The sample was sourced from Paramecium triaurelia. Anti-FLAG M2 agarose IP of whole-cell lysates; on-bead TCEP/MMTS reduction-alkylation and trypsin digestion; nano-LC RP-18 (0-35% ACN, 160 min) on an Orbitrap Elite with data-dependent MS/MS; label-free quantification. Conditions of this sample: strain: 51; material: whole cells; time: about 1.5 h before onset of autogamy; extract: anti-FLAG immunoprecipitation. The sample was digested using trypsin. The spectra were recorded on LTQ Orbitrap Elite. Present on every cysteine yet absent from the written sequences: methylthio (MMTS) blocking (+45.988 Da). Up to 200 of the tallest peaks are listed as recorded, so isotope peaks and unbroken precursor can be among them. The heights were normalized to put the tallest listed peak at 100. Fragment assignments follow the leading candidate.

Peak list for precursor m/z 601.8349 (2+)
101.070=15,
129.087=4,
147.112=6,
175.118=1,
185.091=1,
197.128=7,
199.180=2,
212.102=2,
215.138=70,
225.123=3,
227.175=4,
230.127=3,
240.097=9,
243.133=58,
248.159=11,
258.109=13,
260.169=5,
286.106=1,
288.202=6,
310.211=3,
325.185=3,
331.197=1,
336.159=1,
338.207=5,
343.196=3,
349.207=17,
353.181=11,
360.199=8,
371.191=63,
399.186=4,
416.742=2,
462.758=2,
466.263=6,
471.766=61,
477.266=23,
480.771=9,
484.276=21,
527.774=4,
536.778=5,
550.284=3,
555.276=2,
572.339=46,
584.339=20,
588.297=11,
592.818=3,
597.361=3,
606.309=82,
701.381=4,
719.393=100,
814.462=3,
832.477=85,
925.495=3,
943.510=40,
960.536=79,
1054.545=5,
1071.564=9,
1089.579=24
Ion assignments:
147.112  y1
248.159  y2
349.207  y3
477.266  y4
606.309  y5
719.393  y6
360.199  y6(2+)
832.477  y7
416.742  y7(2+)
960.536  y8
480.771  y8(2+)
1089.579  y9
243.133  b2
371.191  b3
484.276  b4
597.361  b5
331.197  y3-H2O
588.297  y5-H2O
701.381  y6-H2O
814.462  y7-H2O
943.510  y8-NH3
471.766  y8-H2O(2+)
1071.564  y9-H2O
536.778  y9-NH3(2+)
225.123  b2-H2O
353.181  b3-H2O
466.263  b4-H2O
215.138  a2
343.196  a3
199.180  LI-CO internal
227.175  LI internal
240.097  EQ-H2O internal
258.109  EQ internal
101.070  imm. Q
Top candidate: LEQLIEQTTK, 0.99
Matched intensity: 87%; Bonds covered: 9 of 9; Precursor neutral mass: 1201.655 Da